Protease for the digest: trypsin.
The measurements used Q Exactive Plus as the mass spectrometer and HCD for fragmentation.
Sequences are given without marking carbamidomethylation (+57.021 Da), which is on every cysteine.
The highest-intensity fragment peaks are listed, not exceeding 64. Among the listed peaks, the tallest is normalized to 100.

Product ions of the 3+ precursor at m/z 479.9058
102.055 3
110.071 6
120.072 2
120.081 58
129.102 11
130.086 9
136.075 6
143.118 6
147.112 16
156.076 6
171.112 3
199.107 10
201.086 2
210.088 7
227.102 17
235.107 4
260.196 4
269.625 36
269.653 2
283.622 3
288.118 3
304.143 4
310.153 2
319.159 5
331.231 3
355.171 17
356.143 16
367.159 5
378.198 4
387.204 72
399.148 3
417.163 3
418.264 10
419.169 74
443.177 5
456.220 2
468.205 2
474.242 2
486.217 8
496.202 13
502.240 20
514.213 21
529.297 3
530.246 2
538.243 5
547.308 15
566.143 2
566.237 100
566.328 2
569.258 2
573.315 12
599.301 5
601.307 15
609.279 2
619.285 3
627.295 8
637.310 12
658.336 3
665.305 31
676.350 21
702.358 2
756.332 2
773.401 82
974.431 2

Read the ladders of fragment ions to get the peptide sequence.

The precursor appears at m/z 479.9058 with charge 3+; its neutral mass is 1436.696 Da.

The y-ion series, read from the C-terminus, with a start of 19.018 (water plus a proton):
y1 147.112: +128.094 = K
y2 260.196: +113.084 = L/I
y3 331.231: +71.035 = A
y4 418.264: +87.033 = S
y5 547.308: +129.044 = E
y6 676.350: +129.042 = E
y7 773.401: +97.051 = P
The whole peptide (MH+) lies 664.30 above the last y ion, matching a gap of unknown composition

With a proton (1.007) as the starting point, the b ladder from the N-terminus reads:
b2 304.143: +303.136 = a gap that may be M(+15.99) + R (this step gives no order)
b3 419.169: +115.026 = D
b4 566.237: +147.068 = F
b5 665.305: +99.068 = V

So far the sequence reads <303.136>DFVPEESALK, with masses in place of the unread parts. L is written for L/I.

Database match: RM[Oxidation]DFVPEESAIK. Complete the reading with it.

303.136: RM[Oxidation], 303.137 by calculation
The whole peptide comes to 1436.697 Da, against 1436.696 measured.

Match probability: 0.99
Explained peaks: E immonium (102.06), F immonium (120.08), y1-H2O (129.10), y1-NH3 (130.09), y1 (147.11), internal PE-CO (199.11), b3-H2O++ (201.09), b3++ (210.09), internal PE (227.10), y2 (260.20), b4++ (283.62), internal ESA (288.12), b2 (304.14), y3 (331.23), b3-CH4SO (355.17), internal PEE (356.14), y7-H2O++ (378.20), y7++ (387.20), internal EESA (417.16), y4 (418.26), b3 (419.17), internal PEES (443.18), b4-CH4SO (502.24), internal PEESA (514.21), y5-H2O (529.30), a4 (538.24), y5 (547.31), b4 (566.24), b5-CH4SO (601.31), internal PEESAI (627.30), a5 (637.31), y6-H2O (658.34), b5 (665.31), y6 (676.35), y7 (773.40)